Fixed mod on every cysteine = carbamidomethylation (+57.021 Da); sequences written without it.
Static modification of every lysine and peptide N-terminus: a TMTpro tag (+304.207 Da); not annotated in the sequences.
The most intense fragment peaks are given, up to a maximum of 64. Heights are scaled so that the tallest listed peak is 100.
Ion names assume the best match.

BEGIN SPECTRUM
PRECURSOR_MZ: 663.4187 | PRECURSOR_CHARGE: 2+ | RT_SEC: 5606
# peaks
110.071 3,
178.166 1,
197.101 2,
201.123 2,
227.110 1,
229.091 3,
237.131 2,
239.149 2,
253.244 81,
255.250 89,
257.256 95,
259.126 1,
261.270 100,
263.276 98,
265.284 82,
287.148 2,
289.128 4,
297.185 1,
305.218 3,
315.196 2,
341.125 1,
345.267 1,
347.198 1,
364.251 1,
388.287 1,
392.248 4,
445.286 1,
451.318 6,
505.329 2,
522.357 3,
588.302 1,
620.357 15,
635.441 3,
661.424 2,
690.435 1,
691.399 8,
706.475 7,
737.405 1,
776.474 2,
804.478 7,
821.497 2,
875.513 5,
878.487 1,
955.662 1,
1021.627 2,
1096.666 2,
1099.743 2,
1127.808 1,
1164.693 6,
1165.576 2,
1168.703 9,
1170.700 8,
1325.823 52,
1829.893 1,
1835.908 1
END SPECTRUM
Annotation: 451.32 is y1 +K, 522.36 is y2 +A, 635.44 is y3 +L, 706.48 is y4 +A, 821.50 is y5 +D, 392.25 is b1 +S, 505.33 is b2 +L, 620.36 is b3 +D, 691.40 is b4 +A, 804.48 is b5 +L, 875.51 is b6 +A, 364.25 is a1, 1325.82 is precursor
ID: SLDALAK, probability 90%
Molecular formula: C47[13C]14H106N10[15N]4O17; Matched intensity: 16%; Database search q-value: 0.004; Precursor neutral mass: 1324.823 Da; Specificity: one end was not made by the enzyme

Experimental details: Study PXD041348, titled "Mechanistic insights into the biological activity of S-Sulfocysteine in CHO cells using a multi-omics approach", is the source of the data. Sample source (organism): Cricetulus griseus. The sample: run type: fraction series; strain: CHO-K1 GS; material: cells; extract: tryptic peptides, high pH reversed-phase fraction; fraction: fraction 3. Peptides were generated by digestion with trypsin. Tandem mass spectra were obtained on timsTOF Pro.